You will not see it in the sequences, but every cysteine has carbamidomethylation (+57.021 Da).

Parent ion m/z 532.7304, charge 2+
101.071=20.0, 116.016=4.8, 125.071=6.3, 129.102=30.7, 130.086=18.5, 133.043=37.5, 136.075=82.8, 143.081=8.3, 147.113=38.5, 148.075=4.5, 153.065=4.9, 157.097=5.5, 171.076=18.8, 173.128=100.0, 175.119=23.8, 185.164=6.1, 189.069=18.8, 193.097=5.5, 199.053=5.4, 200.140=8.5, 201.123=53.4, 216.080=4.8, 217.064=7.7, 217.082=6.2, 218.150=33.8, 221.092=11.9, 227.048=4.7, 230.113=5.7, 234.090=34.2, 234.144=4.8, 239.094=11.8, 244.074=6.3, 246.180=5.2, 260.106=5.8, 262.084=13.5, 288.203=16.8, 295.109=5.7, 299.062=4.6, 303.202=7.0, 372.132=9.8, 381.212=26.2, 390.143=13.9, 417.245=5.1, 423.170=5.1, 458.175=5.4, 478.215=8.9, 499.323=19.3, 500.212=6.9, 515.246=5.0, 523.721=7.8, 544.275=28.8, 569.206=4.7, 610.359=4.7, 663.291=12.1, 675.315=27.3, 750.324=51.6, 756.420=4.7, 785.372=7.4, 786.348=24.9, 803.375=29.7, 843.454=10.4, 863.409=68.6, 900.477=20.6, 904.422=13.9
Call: CTQMYYAK (near certain, 99%)
PTMs: only the fixed ones; Molecular formula: C46H69N11O14S2; Theoretical neutral mass: 1063.4467 Da; Matched intensity: 53%; Backbone bonds with an ion: 7 of 7; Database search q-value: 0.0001; From protein: ThiC-associated domain-containing protein (AXG93_1278s1140, A0A176WS42); Precursor neutral mass: 1063.446 Da; Residues whose order the peaks leave open: none
Fragment matches: immonium Y (136.08), y2-17 (201.12), y1 (147.11), a1 (133.04), a2 (234.09), y2 (218.15), y1-18 (129.10), y6 (803.38), y4 (544.28), y5 (675.32), y3 (381.21), y6-17 (786.35), immonium Q (101.07), y1-17 (130.09), y7 (904.42), b3 (390.14), b2 (262.08), b3-18 (372.13), y2-18 (200.14), p-18^2+ (523.72), b2-18 (244.07), internal QM (260.11), internal TQ (230.11), internal MY (295.11), internal MYY (458.18), internal QMY (423.17)

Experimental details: This sample is of Marchantia polymorpha origin. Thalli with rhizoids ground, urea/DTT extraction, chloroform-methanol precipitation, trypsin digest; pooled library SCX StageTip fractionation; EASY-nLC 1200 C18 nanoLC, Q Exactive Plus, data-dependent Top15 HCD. Enzymatic digestion was performed using trypsin. Mass spectrometer Q Exactive Plus, fragmentation HCD.